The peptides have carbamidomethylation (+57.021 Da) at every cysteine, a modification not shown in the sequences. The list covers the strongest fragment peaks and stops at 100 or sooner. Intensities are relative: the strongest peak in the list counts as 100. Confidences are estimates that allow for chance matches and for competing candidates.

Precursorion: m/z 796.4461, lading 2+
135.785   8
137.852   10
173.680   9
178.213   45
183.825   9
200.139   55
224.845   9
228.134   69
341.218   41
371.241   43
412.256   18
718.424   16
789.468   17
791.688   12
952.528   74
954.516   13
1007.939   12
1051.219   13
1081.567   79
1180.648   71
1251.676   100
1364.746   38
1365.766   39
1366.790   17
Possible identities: {"NILAVEYASFIPVR": 0.99}
Theoretical neutral mass: 1590.8770 Da
Explained intensity: 76%
Bond coverage: 8 of 13
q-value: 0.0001
Measured neutral mass: 1590.878 Da
Order not shown by the fragments: N1-I2, S9-I11, P12-R14
Peak assignments: y11 = 1251.68; y9 = 1081.57; y8 = 952.53; y10 = 1180.65; b2 = 228.13; a2 = 200.14; y3 = 371.24; b3 = 341.22; y12 = 1364.75; b4 = 412.26; y7 = 789.47; y6 = 718.42

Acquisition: The study covers Spodoptera frugiperda and Trichoplusia ni. The sample: strain: High Five; material: cells; extract: tryptic peptides, high pH reversed-phase prefractionated; method: MaxQuant Andromeda peak list, HCD FTMS. The peptides result from digestion with trypsin. The peak lists were processed by MaxQuant, which moves fragments of known charge to their 1+ m/z.